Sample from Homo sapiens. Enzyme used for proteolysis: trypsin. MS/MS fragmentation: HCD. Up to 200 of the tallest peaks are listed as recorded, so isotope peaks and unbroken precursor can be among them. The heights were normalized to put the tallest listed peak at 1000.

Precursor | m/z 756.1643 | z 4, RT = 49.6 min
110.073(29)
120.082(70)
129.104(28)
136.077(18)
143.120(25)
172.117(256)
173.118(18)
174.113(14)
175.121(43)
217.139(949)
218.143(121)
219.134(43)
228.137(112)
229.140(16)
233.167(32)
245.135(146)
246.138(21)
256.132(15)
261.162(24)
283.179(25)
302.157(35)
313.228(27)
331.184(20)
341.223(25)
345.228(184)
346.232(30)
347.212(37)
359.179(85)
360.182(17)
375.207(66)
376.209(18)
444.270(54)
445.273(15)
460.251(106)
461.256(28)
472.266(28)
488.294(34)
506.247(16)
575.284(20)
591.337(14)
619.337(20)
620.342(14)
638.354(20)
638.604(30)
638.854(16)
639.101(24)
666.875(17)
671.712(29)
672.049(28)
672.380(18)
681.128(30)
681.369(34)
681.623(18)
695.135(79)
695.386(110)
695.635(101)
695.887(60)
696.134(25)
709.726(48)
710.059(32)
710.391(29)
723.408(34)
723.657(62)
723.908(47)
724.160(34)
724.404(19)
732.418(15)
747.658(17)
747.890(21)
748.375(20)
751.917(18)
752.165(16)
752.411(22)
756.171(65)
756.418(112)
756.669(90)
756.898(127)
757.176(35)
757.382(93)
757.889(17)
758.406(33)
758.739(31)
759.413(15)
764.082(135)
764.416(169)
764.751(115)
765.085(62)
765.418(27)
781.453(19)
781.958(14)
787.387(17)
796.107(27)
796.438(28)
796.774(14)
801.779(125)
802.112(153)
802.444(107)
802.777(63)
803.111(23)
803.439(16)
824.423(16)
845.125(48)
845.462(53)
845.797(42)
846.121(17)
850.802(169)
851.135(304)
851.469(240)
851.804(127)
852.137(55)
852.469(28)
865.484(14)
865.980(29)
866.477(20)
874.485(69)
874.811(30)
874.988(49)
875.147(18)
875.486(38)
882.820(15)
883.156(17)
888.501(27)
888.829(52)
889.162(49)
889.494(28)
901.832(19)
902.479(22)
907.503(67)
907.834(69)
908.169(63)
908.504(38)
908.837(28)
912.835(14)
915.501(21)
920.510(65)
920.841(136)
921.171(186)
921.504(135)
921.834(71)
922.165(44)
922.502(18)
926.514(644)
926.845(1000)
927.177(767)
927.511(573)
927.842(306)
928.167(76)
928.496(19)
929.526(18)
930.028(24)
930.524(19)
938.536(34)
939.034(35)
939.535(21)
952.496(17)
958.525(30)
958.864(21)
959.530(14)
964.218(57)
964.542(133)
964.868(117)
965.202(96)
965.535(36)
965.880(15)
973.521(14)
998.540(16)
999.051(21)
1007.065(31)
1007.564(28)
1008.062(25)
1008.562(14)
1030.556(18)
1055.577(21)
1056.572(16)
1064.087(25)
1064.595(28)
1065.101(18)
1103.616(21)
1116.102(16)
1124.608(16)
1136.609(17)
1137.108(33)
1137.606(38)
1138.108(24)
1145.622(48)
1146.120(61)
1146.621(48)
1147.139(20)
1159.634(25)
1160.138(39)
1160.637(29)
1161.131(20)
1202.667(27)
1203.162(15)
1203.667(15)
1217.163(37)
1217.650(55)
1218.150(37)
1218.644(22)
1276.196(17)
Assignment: MIGGLFIYNHKGEVLISRVYRDDIGR, very high
Formula: C136H217N39O37S
Bond coverage: 14 of 25
Protein's organism: Homo sapiens
Residues the ladder does not order: M1-I2, G12-E13, V14-R21, I24-G25
Marked peaks: y24 3+ isotope (926.845); a2 (217.139); y24 3+ 2nd isotope (927.177); y24 3+ (926.514); y24 3+ 3rd isotope (927.511); y21 3+ isotope (851.135); y21 3+ 2nd isotope (851.469); y3 (345.228); y21 3+ (850.802); y19 3+ isotope (764.416); y20 3+ isotope (802.112); b2 (245.135); y19 3+ (764.082); y21 3+ 3rd isotope (851.804); y20 3+ (801.779); a2 isotope (218.143); y19 3+ 2nd isotope (764.751); prec 4+ isotope (756.418); internal-IGG (228.137); y24 4+ isotope (695.386); y20 3+ 2nd isotope (802.444); y24 4+ 2nd isotope (695.635); prec 4+ 2nd isotope (756.669); b4 (359.179); y24 4+ (695.135); imm. F (120.082); y15 2+ (874.485); y23 3+ isotope (907.834); y23 3+ (907.503); internal-GGLF (375.207); prec 4+ (756.171); y20 3+ 3rd isotope (802.777); y23 3+ 2nd isotope (908.169); y19 3+ 3rd isotope (765.085); y19 2+ isotope (1146.120); y24 4+ 3rd isotope (695.887); a5 (444.270); y22 3+ isotope (888.829); y15 2+ isotope (874.988); y22 3+ 2nd isotope (889.162); y19 2+ (1145.622); y19 2+ 2nd isotope (1146.621); y18 3+ (709.726); y12-NH3 2+ isotope (723.908); y1 (175.121); y15 2+ 2nd isotope (875.486); y23 3+ 3rd isotope (908.504); y19-H2O 2+ 2nd isotope (1137.606); y16 2+ isotope (939.034); b3 (302.157); y16 2+ (938.536); y12-NH3 2+ (723.408); y19-H2O 2+ isotope (1137.108); y18 3+ isotope (710.059); internal-LF-CO (233.167); y17 2+ (1007.065); y3 isotope (346.232); imm. H (110.073); y15-NH3 2+ (865.980); y18 3+ 2nd isotope (710.391); y17 3+ (671.712); y18 2+ isotope (1064.595); y17 3+ isotope (672.049); y17 2+ isotope (1007.564); b5 (472.266); y22 3+ 3rd isotope (889.494); y22 3+ (888.501); internal-IGGL (341.223); y17 2+ 2nd isotope (1008.062); y18 2+ (1064.087); y16-NH3 2+ (930.028); internal-LF (261.162); y19-H2O 2+ 3rd isotope (1138.108); prec-NH3 4+ 2nd isotope (752.411); b2 isotope (246.138); y16 2+ 2nd isotope (939.535); y5 (575.284); y15-NH3 2+ isotope (866.477); b6 (619.337); a4 (331.184); y16-NH3 2+ isotope (930.524); y12-NH3 2+ 2nd isotope (724.404); y13 2+ (781.453); y17 3+ 2nd isotope (672.380); imm. Y (136.077); internal-GGLF isotope (376.209); prec-NH3 4+ (751.917); y18 2+ 2nd isotope (1065.101); y3 2+ (173.118); y16-H2O 2+ (929.526); y19-H2O 2+ (1136.609); b4 isotope (360.182); prec-NH3 4+ isotope (752.165); internal-IGG isotope (229.140); a5 isotope (445.273); b7 (732.418); y13 2+ isotope (781.958); y17 2+ 3rd isotope (1008.562); a6 (591.337); y15-H2O 2+ (865.484); b6 isotope (620.342)